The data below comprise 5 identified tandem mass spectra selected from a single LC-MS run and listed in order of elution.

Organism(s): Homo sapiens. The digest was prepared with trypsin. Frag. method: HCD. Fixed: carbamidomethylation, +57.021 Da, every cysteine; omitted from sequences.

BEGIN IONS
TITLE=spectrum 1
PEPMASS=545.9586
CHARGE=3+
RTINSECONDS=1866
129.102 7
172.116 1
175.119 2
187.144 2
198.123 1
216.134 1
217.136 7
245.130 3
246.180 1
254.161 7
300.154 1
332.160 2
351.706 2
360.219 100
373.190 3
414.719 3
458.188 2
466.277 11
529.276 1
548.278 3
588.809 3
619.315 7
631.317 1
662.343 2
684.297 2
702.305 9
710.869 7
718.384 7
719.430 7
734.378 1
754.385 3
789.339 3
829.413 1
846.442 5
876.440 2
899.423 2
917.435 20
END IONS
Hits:
* KSPFSGPTDPRPPPR | confident, 99%
Matched intensity: 72%
Protein: Transcription factor p65 (RELA, Q04206)
Species: Homo sapiens
Measured neutral mass: 1634.854 Da
Residues the ladder does not order: S5-D9, P10-R11
Identified fragments:
* 175.12 = y1
* 466.28 = y4
* 719.43 = y6
* 360.22 = y6^2
* 588.81 = y11^2
* 662.34 = y12^2
* 710.87 = y13^2
* 754.39 = y14^2
* 216.13 = b2
* 917.44 = b9
* 254.16 = y2-H2O
* 351.71 = y6-NH3^2
* 198.12 = b2-H2O
* 529.28 = b5-H2O
* 899.42 = b9-H2O
* 245.13 = internal-PF
* 332.16 = internal-SPF

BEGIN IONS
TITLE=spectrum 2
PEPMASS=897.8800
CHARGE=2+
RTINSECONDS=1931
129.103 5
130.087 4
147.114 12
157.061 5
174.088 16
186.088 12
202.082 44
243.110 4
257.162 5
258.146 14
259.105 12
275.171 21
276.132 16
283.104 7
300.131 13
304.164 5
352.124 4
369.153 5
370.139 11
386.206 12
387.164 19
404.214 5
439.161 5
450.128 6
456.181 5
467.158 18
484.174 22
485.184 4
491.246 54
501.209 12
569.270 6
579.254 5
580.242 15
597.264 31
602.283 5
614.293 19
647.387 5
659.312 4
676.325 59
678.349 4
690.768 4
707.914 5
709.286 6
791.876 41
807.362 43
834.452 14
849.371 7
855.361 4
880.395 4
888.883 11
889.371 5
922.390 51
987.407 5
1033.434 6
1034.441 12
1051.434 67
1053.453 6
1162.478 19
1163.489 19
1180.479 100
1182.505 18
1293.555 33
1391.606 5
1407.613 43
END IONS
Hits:
* NSGQNLEEDMGQSEQK via the M+1 peak | probable, 90%
Matched intensity: 79%
Protein: GrpE protein homolog 1, mitochondrial (GRPEL1, Q9HAV7)
Species: Homo sapiens
Measured neutral mass: 1793.745 Da (M+1 peak)
Residues the ladder does not order: N1-S2, G11-Q12
Identified fragments:
* 147.11 = y1
* 275.17 = y2
* 404.21 = y3
* 491.25 = y4
* 676.33 = y6
* 807.36 = y7
* 922.39 = y8
* 1051.43 = y9
* 1180.48 = y10
* 1293.56 = y11
* 1407.61 = y12
* 202.08 = b2
* 259.11 = b3
* 387.16 = b4
* 501.21 = b5
* 614.29 = b6
* 987.41 = b9
* 129.10 = y1-H2O
* 130.09 = y1-NH3
* 257.16 = y2-H2O
* 258.15 = y2-NH3
* 386.21 = y3-H2O
* 602.28 = y5-NH3
* 659.31 = y6-NH3
* 1033.43 = y9-H2O
* 1162.48 = y10-H2O
* 369.15 = b4-H2O
* 370.14 = b4-NH3
* 484.17 = b5-NH3
* 597.26 = b6-NH3
* 855.36 = b8-NH3
* 174.09 = a2
* 888.88 = precursor-NH3^2
* 186.09 = internal-GQ
* 243.11 = internal-QN
* 300.13 = internal-GQN
* 1034.44 = y9-H2O iso1
* 1163.49 = y10-H2O iso1

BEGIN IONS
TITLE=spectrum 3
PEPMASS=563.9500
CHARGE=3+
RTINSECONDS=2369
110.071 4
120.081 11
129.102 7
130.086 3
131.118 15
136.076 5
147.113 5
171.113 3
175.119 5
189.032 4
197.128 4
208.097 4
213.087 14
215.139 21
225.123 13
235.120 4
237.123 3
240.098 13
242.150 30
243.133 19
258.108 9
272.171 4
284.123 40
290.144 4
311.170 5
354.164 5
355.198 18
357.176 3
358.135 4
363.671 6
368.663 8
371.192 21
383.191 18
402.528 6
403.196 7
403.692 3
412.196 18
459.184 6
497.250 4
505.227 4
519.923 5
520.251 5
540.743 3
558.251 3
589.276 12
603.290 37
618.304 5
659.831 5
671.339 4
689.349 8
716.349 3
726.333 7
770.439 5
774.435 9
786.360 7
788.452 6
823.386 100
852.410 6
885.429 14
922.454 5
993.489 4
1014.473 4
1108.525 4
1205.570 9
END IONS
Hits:
* LQELPDAVPHGEMPR via the M+1 peak | probable, 90%
Matched intensity: 68%
Protein: DNA replication licensing factor MCM5 (MCM5, P33992)
Species: Homo sapiens
Measured neutral mass: 1688.828 Da (M+1 peak)
Residues the ladder does not order: L1-Q2, G11-M13
Identified fragments:
* 175.12 = y1
* 272.17 = y2
* 589.28 = y5
* 726.33 = y6
* 363.67 = y6^2
* 823.39 = y7
* 412.20 = y7^2
* 922.45 = y8
* 993.49 = y9
* 497.25 = y9^2
* 1108.53 = y10
* 1205.57 = y11
* 603.29 = y11^2
* 659.83 = y12^2
* 242.15 = b2
* 371.19 = b3
* 403.20 = y7-H2O^2
* 225.12 = b2-NH3
* 354.16 = b3-NH3
* 171.11 = internal-AV
* 197.13 = internal-VP
* 213.09 = internal-PD
* 215.14 = internal-EL-CO
* 235.12 = internal-PH
* 240.10 = internal-QE-H2O
* 243.13 = internal-EL
* 258.11 = internal-QE
* 284.12 = internal-PDA
* 383.19 = internal-PDAV
* 110.07 = Imm-H

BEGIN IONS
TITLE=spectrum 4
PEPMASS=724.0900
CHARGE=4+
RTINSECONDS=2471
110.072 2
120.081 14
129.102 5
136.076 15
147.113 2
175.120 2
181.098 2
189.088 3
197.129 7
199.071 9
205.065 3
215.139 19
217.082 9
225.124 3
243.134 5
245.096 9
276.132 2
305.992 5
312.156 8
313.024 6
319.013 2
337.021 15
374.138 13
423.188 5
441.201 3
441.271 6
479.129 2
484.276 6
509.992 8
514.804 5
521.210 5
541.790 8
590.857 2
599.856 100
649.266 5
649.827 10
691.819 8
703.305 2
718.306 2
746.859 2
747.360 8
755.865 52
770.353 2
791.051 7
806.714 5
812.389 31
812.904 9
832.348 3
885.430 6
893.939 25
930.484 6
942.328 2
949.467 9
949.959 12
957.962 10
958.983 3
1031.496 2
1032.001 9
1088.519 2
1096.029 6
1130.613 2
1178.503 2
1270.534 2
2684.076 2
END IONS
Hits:
* ELSEPM(+15.99)EFQYLPDTDDRHRIEEK | confident, 99%
Matched intensity: 56%
Protein: Transcription factor p65 (RELA, Q04206)
Species: Homo sapiens
Measured neutral mass: 2892.331 Da
Residues the ladder does not order: E1-L2, S3-E4, P5-M6, P12-D13, T14-D15, R17-E22
Identified fragments:
* 147.11 = y1
* 484.28 = y7^2
* 541.79 = y8^2
* 649.83 = y10^2
* 755.87 = y12^2
* 893.94 = y14^2
* 957.96 = y15^2
* 1031.50 = y16^2
* 1096.03 = y17^2
* 812.39 = y19^3
* 243.13 = b2
* 703.31 = b6
* 832.35 = b7
* 1270.53 = b10
* 129.10 = y1-H2O
* 746.86 = y12-H2O^2
* 747.36 = y12-NH3^2
* 885.43 = y14-NH3^2
* 949.47 = y15-NH3^2
* 225.12 = b2-H2O
* 312.16 = b3-H2O
* 441.20 = b4-H2O
* 215.14 = a2
* 189.09 = internal-SE-CO
* 199.07 = internal-SE-H2O
* 217.08 = internal-SE
* 245.10 = internal-PM(+15.99)
* 276.13 = internal-FQ
* 374.14 = internal-EPM(+15.99)
* 521.21 = internal-PM(+15.99)EF
* 649.27 = internal-PM(+15.99)EFQ
* 110.07 = Imm-H
* 120.08 = Imm-F
* 136.08 = Imm-Y

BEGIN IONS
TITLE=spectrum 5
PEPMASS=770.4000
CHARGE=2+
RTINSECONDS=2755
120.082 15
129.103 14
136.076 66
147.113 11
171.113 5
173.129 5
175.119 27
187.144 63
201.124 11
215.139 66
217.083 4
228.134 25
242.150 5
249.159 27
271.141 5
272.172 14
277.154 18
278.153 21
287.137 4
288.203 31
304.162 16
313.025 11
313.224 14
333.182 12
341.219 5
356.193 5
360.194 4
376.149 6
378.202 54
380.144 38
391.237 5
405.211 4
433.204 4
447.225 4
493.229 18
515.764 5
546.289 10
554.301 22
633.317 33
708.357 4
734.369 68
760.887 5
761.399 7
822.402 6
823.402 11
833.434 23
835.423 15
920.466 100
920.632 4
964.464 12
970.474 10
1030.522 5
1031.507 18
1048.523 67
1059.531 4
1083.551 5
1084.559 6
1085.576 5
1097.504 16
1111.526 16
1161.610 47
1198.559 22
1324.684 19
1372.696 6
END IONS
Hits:
* TLYLQSVTSIEER via the M+1 peak | probable, 90%
Matched intensity: 64%
Protein: NEDD8-activating enzyme E1 catalytic subunit (UBA3, Q8TBC4)
Species: Homo sapiens
Measured neutral mass: 1538.785 Da (M+1 peak)
Residues the ladder does not order: T1-L2
Identified fragments:
* 175.12 = y1
* 304.16 = y2
* 433.20 = y3
* 546.29 = y4
* 633.32 = y5
* 734.37 = y6
* 833.43 = y7
* 920.47 = y8
* 1048.52 = y9
* 1161.61 = y10
* 1324.68 = y11
* 215.14 = b2
* 378.20 = b3
* 287.14 = y2-NH3
* 1030.52 = y9-H2O
* 1031.51 = y9-NH3
* 515.76 = y9-H2O^2
* 360.19 = b3-H2O
* 187.14 = a2
* 761.40 = precursor-NH3^2
* 173.13 = internal-VT-CO
* 201.12 = internal-VT
* 242.15 = internal-LQ
* 249.16 = internal-LY-CO
* 277.15 = internal-LY
* 405.21 = internal-YLQ
* 136.08 = Imm-Y